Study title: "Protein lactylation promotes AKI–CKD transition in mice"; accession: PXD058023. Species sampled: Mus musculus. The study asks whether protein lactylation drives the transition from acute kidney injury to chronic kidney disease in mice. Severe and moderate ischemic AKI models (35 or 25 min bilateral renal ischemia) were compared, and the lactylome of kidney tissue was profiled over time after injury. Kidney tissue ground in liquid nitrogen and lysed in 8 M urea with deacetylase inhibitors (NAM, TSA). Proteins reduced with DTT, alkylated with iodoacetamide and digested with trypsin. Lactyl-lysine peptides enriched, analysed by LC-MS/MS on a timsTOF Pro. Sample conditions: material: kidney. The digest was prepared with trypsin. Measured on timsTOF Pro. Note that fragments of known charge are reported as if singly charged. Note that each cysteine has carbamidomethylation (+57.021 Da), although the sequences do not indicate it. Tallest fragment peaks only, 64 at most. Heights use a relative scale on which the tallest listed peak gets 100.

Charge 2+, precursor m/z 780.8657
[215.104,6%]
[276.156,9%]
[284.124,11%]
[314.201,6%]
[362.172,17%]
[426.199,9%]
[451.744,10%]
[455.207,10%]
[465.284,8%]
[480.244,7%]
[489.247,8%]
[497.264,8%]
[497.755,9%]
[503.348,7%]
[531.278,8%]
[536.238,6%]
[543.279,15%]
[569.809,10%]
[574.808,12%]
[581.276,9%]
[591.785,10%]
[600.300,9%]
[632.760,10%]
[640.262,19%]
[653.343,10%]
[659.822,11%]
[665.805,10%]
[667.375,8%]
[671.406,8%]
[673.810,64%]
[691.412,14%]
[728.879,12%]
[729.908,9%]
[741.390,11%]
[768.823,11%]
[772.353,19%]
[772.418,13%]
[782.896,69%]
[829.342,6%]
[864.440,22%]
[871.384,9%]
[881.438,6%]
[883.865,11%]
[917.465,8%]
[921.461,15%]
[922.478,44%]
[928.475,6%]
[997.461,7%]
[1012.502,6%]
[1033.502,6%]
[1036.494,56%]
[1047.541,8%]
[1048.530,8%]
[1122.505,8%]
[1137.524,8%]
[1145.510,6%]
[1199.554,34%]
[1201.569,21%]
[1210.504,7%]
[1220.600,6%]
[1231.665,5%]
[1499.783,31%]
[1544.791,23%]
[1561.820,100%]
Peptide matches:
1) DVFYDGNPK[hydroxyisobutyryl]YEK | 0.80
Annotation: 673.810: y10 2+; 1036.494: y8; 1199.554: y9; 864.440: y6; 772.353: p-NH3 2+; 640.262: b5; 362.172: b3; 921.461: y7; 653.343: y4; 276.156: y2; 1122.505: b9; 215.104: b2